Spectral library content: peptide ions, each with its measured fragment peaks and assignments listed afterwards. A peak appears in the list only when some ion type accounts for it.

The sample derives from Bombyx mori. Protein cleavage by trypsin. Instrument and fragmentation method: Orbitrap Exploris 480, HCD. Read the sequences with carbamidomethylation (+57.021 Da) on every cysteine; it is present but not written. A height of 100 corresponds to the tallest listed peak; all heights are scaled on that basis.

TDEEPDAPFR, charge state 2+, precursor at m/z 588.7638
158.092 6 y1-NH3
175.119 34 y1
189.087 24 a2
199.072 5 b2-H2O
213.087 8 int PD
217.082 61 b2
231.097 6 int EE-CO
241.083 7 int EE-H2O
245.077 11 int DE
259.093 10 int EE
328.114 6 b3-H2O
346.125 25 b3
351.683 17 y6^2+
402.215 8 y3-NH3
419.242 16 y3
490.279 68 y4
605.308 11 y5
702.359 100 y6
813.390 6 y7-H2O
831.403 18 y7
960.444 17 y8
P(correct): 99%

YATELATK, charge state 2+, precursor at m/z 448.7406
102.055 4 Imm-E
129.103 18 y1-H2O
130.087 8 y1-NH3
136.076 100 Imm-Y
147.113 13 y1
173.093 2 int AT
207.113 23 a2
230.151 3 y2-H2O
235.109 7 b2
248.162 8 y2
284.125 2 int ATE-H2O
302.136 2 int ATE
319.199 7 y3
344.183 4 int TEL
415.221 3 int ATEL
432.283 6 y4
561.326 4 y5
662.374 14 y6
715.402 4 y7-H2O
733.413 10 y7
P(correct): 99%

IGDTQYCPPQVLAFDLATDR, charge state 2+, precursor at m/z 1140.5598
175.120 10 y1
212.103 2 int TQ-H2O
217.082 3 int DT
226.119 2 int PQ
230.115 9 int TQ
274.106 3 int GDT
286.140 5 b3
323.173 3 int PPQ
324.102 4 int YC
369.176 3 b4-H2O
387.190 4 b4
391.194 4 y3
393.179 4 int TQY
402.163 4 int GDTQ
422.242 7 int PPQV
462.234 5 y4
497.237 3 b5-H2O
498.220 4 b5-NH3
515.248 6 b5
535.327 4 int PPQVL
575.316 16 y5
606.368 2 int PPQVLA
660.295 3 b6-H2O
661.287 3 b6-NH3
678.312 6 b6
690.345 6 y6
721.888 22 y13^2+
820.329 3 b7-H2O
821.319 3 b7-NH3
837.413 7 y7
838.342 5 b7
908.450 12 y8
1021.534 13 y9
1120.604 7 y10
1231.637 3 y11-NH3
1248.668 3 y11
1345.716 17 y12
1424.758 4 y13-H2O
1425.747 5 y13-NH3
1442.766 100 y13
1585.771 3 y14-NH3
1602.800 26 y14
1765.870 13 y15
P(correct): 90%

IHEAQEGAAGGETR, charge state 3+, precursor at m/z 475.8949
158.093 11 y1-NH3
175.119 85 y1
187.072 6 int EG
244.094 4 int GGE
251.151 20 b2
259.141 7 y2-NH3
267.110 5 int HE
276.169 28 y2
290.149 5 b5^2+
295.648 5 y6^2+
346.157 7 b6-NH3^2+
354.671 8 b6^2+
374.671 5 b7-NH3^2+
380.195 17 b3
383.181 7 b7^2+
405.211 5 y3
451.231 16 b4
462.232 21 y4
466.205 4 int HEAQ
501.245 7 y5-H2O
519.254 100 y5
579.290 21 b5
590.291 58 y6
617.274 4 b13-H2O^2+
661.330 13 y7
708.334 5 b6
718.353 12 y8
747.347 4 b7-H2O
748.329 5 b7-NH3
765.354 28 b7
836.391 15 b8
P(correct): 99%